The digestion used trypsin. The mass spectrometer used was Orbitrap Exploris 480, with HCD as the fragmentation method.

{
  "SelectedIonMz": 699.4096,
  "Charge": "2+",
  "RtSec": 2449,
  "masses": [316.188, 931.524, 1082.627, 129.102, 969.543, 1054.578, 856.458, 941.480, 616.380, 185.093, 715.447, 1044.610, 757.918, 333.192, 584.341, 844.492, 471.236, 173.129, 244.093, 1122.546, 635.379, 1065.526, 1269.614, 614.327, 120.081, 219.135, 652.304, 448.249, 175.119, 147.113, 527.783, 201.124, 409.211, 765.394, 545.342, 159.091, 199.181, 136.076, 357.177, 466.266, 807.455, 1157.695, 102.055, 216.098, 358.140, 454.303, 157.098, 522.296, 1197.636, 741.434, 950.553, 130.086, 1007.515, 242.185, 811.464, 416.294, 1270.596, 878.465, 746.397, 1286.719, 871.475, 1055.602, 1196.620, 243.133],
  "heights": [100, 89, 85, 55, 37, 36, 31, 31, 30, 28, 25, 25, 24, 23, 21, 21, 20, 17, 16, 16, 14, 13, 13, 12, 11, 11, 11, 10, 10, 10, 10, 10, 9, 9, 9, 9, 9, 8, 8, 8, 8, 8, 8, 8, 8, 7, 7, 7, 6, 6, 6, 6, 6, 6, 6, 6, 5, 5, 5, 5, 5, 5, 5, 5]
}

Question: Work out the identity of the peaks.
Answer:
219.14: y2
316.19: y3
950.55: y9
741.43: b7
856.46: b8
969.54: b9
1082.63: b10
201.12: y2-18
409.21: int. PPVD
522.30: int. PPVDI
635.38: int. PPVDIL
136.08: Y immonium

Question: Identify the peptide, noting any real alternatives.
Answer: KGVYPPVDILPSL
Assignment confidence: 99%
Alternative assignments: nothing close

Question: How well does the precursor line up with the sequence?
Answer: Calculated m/z 699.4056 implies an error of +5.8 ppm.